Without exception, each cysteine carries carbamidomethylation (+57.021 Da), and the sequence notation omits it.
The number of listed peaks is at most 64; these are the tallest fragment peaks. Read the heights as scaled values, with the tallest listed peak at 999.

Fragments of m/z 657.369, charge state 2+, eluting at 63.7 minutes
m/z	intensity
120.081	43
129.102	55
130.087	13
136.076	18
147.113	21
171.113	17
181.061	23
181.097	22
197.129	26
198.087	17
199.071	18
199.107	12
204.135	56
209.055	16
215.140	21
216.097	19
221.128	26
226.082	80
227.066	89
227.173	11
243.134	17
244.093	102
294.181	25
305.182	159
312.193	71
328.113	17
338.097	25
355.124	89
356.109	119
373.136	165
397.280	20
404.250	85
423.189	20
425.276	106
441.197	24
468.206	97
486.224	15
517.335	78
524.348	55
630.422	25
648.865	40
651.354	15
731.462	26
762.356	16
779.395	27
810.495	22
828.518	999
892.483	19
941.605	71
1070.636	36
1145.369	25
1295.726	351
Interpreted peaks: 147.113 y1 +K; 204.135 y2 +G; 305.182 y3 +T; 404.250 y4 +V; 517.335 y5 +L; 630.422 y6 +L; 731.462 y7 +T; 828.518 y8 +P; 941.605 y9 +L; 244.093 b2 +QD; 373.136 b3 +E; 486.224 b4 +L; 129.102 y1-H2O; 130.087 y1-NH3; 226.082 b2-H2O; 227.066 b2-NH3; 355.124 b3-H2O; 356.109 b3-NH3; 468.206 b4-H2O; 779.395 b7-H2O; 892.483 b8-H2O; 216.097 a2; 171.113 internal-PT-CO; 181.097 internal-PT-H2O; 197.129 internal-TL-H2O; 199.107 internal-PT; 215.140 internal-TL; 227.173 internal-LL; 243.134 internal-EL; 294.181 internal-LPT-H2O; 312.193 internal-LPT; 425.276 internal-LPTL; 524.348 internal-PTLLV
Assignment: QDELPTLLVTGK
Conf.: 99%
Bond coverage: 10 of 11
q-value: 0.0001
Species: Plasmodium falciparum
Stretches of unproven order: Q1-D2

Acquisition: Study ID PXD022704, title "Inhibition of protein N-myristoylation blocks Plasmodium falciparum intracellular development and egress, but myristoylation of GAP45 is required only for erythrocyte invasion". Sample organism: Plasmodium falciparum 3D7. The sample: strain: 3D7; material: schizont-stage parasites (saponin-lysed infected erythrocytes); treatment: vehicle (DMSO); time: 11 hours labelling, 34 to 45 hours post-invasion; medium: RPMI 1640 with Albumax II; extract: YnMyr-labelled proteins, neutravidin enriched. Enzyme used for proteolysis: trypsin. The mass spectrometer was Q Exactive.